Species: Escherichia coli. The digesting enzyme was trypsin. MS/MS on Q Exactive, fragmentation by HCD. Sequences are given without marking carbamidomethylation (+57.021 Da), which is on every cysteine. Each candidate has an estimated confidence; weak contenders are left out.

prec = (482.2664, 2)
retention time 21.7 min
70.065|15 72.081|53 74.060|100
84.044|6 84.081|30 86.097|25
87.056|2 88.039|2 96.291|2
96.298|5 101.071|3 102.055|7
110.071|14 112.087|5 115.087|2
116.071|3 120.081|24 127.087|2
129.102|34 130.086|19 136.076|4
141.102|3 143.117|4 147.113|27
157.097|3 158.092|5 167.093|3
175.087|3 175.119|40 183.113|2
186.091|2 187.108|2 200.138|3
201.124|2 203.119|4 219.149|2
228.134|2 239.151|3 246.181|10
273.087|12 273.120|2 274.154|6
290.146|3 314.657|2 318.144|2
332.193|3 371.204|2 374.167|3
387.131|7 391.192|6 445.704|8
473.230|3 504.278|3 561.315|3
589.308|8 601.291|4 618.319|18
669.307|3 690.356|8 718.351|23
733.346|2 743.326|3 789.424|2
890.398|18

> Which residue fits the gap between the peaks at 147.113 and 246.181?
Delta = 99.068; match: valine (V) (residue mass 99.068).

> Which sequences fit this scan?
VRDFAEVK [98%]

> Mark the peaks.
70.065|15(?) 72.081|53(immonium V) 74.060|100(?)
84.044|6(immonium E-H2O) 84.081|30(immonium K-NH3) 86.097|25(?)
87.056|2(?) 88.039|2(immonium D) 96.291|2(?)
96.298|5(?) 101.071|3(?) 102.055|7(immonium E)
110.071|14(?) 112.087|5(immonium R-NH3) 115.087|2(?)
116.071|3(?) 120.081|24(immonium F) 127.087|2(?)
129.102|34(y1-H2O) 130.086|19(y1-NH3) 136.076|4(?)
141.102|3(?) 143.117|4(?) 147.113|27(y1)
157.097|3(?) 158.092|5(?) 167.093|3(?)
175.087|3(?) 175.119|40(?) 183.113|2(?)
186.091|2(?) 187.108|2(?) 200.138|3(?)
201.124|2(?) 203.119|4(?) 219.149|2(?)
228.134|2(?) 239.151|3(b2-NH3) 246.181|10(y2)
273.087|12(?) 273.120|2(?) 274.154|6(?)
290.146|3(?) 314.657|2(?) 318.144|2(?)
332.193|3(?) 371.204|2(b3) 374.167|3(?)
387.131|7(?) 391.192|6(?) 445.704|8(?)
473.230|3(?) 504.278|3(?) 561.315|3(a5)
589.308|8(b5) 601.291|4(?) 618.319|18(?)
669.307|3(?) 690.356|8(a6) 718.351|23(b6)
733.346|2(?) 743.326|3(?) 789.424|2(?)
890.398|18(?)

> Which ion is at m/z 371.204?
What appears at m/z 371.204 is b3, namely the first 3 residues (VRD), charge 1+.

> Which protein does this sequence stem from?
Holliday junction branch migration complex subunit RuvB (ruvB, P0A813), residues 230 to 237.

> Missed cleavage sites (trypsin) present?
The enzyme failed to cut after R2, giving a count of 1.

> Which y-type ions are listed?
y1 and y2.